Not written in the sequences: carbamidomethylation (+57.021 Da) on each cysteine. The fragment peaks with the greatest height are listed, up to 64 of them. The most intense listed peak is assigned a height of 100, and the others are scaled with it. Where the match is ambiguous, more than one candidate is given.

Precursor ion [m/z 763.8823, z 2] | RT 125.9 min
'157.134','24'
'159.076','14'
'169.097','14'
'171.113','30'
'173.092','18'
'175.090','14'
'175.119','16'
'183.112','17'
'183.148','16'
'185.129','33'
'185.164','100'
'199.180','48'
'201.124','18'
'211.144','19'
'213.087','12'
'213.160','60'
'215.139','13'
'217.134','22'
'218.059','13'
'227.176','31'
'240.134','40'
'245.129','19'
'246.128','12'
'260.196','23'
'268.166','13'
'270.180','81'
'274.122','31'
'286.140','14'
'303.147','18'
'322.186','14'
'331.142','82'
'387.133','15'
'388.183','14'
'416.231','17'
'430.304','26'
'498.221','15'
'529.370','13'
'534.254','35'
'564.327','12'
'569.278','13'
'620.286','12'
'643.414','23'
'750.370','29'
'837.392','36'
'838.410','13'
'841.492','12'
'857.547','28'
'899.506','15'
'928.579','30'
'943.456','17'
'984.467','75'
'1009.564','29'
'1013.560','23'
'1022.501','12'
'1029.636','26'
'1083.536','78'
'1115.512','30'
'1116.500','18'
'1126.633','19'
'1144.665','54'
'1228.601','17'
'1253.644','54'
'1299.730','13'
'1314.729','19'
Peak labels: 175.119 = y1 +R; 750.370 = y6; 837.392 = y7 +S; 984.467 = y8 +F; 1083.536 = y9 +V; 1253.644 = y11 +GI; 274.122 = b2 +LC; 331.142 = b3 +G; 246.128 = a2; 303.147 = a3
Call: LCGIVFSGWQFGR (almost certain, 99%)
Modified residues: only the fixed ones; Protein: 3-methylmercaptopropionyl-CoA dehydrogenase (Rmet_0739, Q1LQF1); Measured neutral mass: 1525.750 Da; Order taken from the database: L1-C2, G8-G12
Looks chimeric with: VLGIDTATLNVGLIK [z=2] - 213.160 = b2; 260.196 = y2; 270.180 = b3; 430.304 = y4; 529.370 = y5; 643.414 = y6; 857.547 = y8; 928.579 = y9; 1029.636 = y10

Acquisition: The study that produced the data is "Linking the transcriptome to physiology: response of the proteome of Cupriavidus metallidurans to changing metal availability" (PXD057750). Origin (species): Cupriavidus metallidurans CH34. Experimental condition: medium: Tris-buffered mineral salt medium with sodium gluconate. Digestion of the proteins employed trypsin. Spectra from Orbitrap Exploris 480, fragmentation method HCD.